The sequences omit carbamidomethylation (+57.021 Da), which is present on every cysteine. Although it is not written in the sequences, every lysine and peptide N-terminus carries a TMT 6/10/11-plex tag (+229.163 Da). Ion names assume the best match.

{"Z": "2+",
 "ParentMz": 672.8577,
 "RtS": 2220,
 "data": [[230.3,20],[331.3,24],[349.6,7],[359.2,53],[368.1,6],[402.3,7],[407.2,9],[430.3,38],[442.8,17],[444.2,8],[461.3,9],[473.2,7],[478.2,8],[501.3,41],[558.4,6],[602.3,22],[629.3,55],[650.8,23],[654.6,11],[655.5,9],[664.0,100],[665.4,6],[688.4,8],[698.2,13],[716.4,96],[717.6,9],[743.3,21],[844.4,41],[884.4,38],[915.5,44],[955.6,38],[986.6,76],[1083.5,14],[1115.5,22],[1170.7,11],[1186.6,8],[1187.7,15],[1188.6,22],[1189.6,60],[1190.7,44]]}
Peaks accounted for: 331.3 a1 | 359.2 b1 | 402.3 a2 | 430.3 b2 | 444.2 y4-NH3 | 461.3 y4 | 473.2 a3 | 501.3 b3 | 602.3 b4 | 629.3 y6 | 664.0 precursor-H2O(2+) | 688.4 a5 | 716.4 b5 | 743.3 y7 | 844.4 y8 | 884.4 b7 | 915.5 y9 | 955.6 b8 | 986.6 y10 | 1083.5 b9 | 1170.7 b10
Leading candidate: EAATNPAAQSR - high, 99%
Modifications: only the fixed ones | Error: +0.9 ppm | Backbone bonds with an ion: 9 of 10 | Protein match: methionine--tRNA ligase (PAPYR_783, A0ABQ8UUG6) | Location: 1504-1514 | Protein's organism: Paratrimastix pyriformis | Observed mass: 1343.701 Da

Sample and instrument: organism=Paratrimastix pyriformis. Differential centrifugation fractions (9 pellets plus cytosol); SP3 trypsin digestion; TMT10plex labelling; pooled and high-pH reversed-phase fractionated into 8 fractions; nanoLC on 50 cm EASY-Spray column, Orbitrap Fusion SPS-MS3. Conditions of this sample: material: cells; tmt channels: differential centrifugation subcellular fractions (LOPIT). Protein digestion was performed with trypsin. Spectra were recorded on Orbitrap Fusion using CID fragmentation. Low-resolution MS/MS; allow 0.5 m/z on fragment masses.